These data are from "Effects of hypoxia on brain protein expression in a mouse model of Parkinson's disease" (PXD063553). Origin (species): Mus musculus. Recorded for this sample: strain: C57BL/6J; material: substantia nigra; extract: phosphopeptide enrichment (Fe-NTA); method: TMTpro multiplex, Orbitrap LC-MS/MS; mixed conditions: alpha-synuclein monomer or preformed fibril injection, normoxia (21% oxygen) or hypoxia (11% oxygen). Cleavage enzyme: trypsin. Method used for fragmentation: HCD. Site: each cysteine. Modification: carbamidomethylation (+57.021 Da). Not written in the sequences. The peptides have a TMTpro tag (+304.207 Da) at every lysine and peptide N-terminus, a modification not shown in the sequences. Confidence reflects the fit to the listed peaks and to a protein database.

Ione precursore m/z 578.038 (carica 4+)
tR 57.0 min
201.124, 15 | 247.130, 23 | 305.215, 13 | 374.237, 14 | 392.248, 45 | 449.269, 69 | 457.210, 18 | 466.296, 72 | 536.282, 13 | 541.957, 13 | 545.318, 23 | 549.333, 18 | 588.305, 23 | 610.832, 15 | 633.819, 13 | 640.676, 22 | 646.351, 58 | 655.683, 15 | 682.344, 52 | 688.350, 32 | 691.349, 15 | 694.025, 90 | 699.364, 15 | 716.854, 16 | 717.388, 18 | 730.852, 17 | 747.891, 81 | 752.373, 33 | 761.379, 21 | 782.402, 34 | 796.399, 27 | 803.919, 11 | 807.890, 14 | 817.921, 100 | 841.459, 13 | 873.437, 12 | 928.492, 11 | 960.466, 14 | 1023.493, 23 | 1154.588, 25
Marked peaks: y2 = 247.130; y5 = 588.305; y7 = 841.459; y8 = 928.492; y10 = 1154.588; y12++ = 699.364; y13++ = 747.891; b1 = 392.248; b2 = 449.269; y14-H3PO4++ = 782.402; y15-H3PO4++ = 817.921; b5-H3PO4 = 717.388; b16-NH3++ = 1023.493; a3 = 549.333; internal PPFD = 457.210; tag ion = 305.215
Match: SGQAS[+79.9663]PSRPESPRPPFDL
Reliability: high, 99%
Mods: phosphorylation on S5 | Elemental formula: C91[13C]7H155N26[15N]2O34P | Theoretical neutral mass: 2308.1174 Da | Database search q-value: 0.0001 | Measured neutral mass: 2308.123 Da | Order taken from the database: Q3-S5, S7-R8, P9-E10, P12-R13, P14-F16, D17-L18